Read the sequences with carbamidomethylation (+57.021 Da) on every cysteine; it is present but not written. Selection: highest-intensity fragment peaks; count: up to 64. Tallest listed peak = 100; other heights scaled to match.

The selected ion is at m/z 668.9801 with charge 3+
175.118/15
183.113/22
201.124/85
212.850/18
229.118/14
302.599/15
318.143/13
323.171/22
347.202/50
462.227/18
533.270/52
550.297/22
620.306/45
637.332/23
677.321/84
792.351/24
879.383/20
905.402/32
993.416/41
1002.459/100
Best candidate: EVPPQLNSFNSDGSADTAR
Reliability: high, 99%
Theoretical neutral mass: 2003.9185 Da; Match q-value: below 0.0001; Measured neutral mass: 2003.918 Da
Interpreted peaks:
175.118/15 [y1]
183.113/22 [unknown]
201.124/85 [a2]
212.850/18 [unknown]
229.118/14 [b2]
302.599/15 [unknown]
318.143/13 [unknown]
323.171/22 [internal-PPQ]
347.202/50 [y3]
462.227/18 [y4]
533.270/52 [y5]
550.297/22 [internal-PPQLN]
620.306/45 [y6]
637.332/23 [internal-PPQLNS]
677.321/84 [y7]
792.351/24 [y8]
879.383/20 [y9]
905.402/32 [unknown]
993.416/41 [y10]
1002.459/100 [unknown]

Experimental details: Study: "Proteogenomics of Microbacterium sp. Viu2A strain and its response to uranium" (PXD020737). The sample comes from Microbacterium sp. Protein digestion was performed with trypsin. The mass spectrometer was Q Exactive HF.